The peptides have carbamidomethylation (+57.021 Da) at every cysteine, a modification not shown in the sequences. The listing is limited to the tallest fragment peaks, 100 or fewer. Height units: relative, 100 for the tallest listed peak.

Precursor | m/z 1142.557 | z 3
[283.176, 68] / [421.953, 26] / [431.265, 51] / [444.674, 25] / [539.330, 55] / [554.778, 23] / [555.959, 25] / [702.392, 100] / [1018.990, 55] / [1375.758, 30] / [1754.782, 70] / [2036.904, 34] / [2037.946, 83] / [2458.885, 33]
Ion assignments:
y5	539.330
y6	702.392
y15	1754.782
y18^2+	1018.990
b3	431.265
int(PGK)	283.176
Leading candidate: FLK(ac)SGDAAIVDMVPGKPMCVESFSDYPPLGR - low, 55%; alternatively none of these - low, 45%
Neutral mass: 3424.649 Da

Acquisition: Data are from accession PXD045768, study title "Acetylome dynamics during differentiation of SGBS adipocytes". The sample was prepared from Homo sapiens. Recorded for this sample: strain: SGBS; material: differentiating adipocytes (cells); treatment: adipogenic differentiation; extract: acetyl-lysine immunoaffinity enriched peptides. Digest: trypsin. For these measurements the instrument was Q Exactive HF.